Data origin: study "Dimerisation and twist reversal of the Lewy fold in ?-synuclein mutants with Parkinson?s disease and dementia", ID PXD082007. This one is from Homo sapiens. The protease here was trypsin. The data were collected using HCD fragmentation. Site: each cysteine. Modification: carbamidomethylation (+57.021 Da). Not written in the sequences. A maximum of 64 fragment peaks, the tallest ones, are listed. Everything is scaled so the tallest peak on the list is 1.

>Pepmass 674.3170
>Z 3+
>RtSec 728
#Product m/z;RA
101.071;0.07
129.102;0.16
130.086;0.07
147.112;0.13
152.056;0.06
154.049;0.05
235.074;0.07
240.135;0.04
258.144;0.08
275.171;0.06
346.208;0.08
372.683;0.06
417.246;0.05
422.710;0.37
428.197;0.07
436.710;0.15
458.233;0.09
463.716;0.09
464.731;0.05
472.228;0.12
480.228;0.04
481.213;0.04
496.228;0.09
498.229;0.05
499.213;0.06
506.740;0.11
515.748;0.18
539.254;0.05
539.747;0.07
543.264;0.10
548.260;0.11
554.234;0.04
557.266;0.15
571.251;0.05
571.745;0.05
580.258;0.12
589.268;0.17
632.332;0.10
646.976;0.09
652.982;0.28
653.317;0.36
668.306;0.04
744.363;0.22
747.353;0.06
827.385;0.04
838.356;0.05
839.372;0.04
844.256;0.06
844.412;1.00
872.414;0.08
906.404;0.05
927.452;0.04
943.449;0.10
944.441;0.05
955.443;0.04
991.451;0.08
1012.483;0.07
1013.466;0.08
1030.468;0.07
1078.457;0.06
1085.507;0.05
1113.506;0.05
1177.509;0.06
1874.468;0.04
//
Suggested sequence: KERNTDQASM(+15.99)PDNTAAQK
Assignment confidence: confident
Monoisotopic mass: 2019.9280 Da | Error: +0.6 ppm | Bond coverage: 12 of 17 | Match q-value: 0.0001 | Observed mass: 2019.929 Da
What each peak is: Imm-Q (101.071), y1-H2O (129.102), y1-NH3 (130.086), y1 (147.112), SM(+15.99) internal (235.074), b2-H2O (240.135), b2 (258.144), y2 (275.171), y3 (346.208), b6++ (372.683), y4 (417.246), y8++ (422.710), b7-NH3++ (428.197), b7++ (436.710), b8-NH3++ (463.716), b8++ (472.228), y9++ (496.228), PDNTA internal (499.213), b9-H2O++ (506.740), b9++ (515.748), y10++ (539.747), b10-H2O++ (580.258), b10++ (589.268), y6 (632.332), precursor-CH4SO+++ (652.982), precursor-CH4SO+++ isotope (653.317), precursor-H2O+++ (668.306), b6 (744.363), y7 (747.353), y8-NH3 (827.385), b15++ (838.356), y8 (844.412), b7 (872.414), y9-CH4SO (927.452), b8 (943.449), y9 (991.451), b9-H2O (1012.483), b9-NH3 (1013.466), b10 (1177.509)